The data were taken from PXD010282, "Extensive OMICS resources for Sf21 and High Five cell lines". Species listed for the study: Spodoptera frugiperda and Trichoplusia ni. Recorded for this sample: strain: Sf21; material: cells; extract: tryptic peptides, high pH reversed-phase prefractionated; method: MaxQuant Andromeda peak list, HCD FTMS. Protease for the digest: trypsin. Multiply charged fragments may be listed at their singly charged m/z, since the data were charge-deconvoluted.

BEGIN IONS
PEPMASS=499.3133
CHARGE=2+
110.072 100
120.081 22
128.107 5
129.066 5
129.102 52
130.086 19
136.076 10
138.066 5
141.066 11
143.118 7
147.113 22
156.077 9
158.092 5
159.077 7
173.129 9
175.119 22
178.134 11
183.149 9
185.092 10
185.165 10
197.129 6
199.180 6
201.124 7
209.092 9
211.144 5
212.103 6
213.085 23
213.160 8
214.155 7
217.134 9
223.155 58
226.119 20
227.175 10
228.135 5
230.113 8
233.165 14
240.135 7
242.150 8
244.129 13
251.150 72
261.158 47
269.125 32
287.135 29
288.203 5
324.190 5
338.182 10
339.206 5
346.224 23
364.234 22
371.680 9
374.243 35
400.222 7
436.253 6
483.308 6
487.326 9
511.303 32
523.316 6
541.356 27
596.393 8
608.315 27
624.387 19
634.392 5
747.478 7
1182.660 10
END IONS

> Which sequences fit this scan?
* HLIFILNK [99%]

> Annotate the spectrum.
imm(H) (110.072), b2 (251.150), a2 (223.155), y1-H2O (129.102), y2 (261.158), y3 (374.243), b4 (511.303), b3-H2O (346.224), b3 (364.234), imm(F) (120.081), y1 (147.113), b5 (624.387), y1-NH3 (130.086), y2-NH3 (244.129), int LI (227.175), y4 (487.326), a5 (596.393), y6 (747.478), a4 (483.308), int LI-CO (199.180), int LN (228.135), y5 (634.392)

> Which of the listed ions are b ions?
b2, b3, b4 and b5.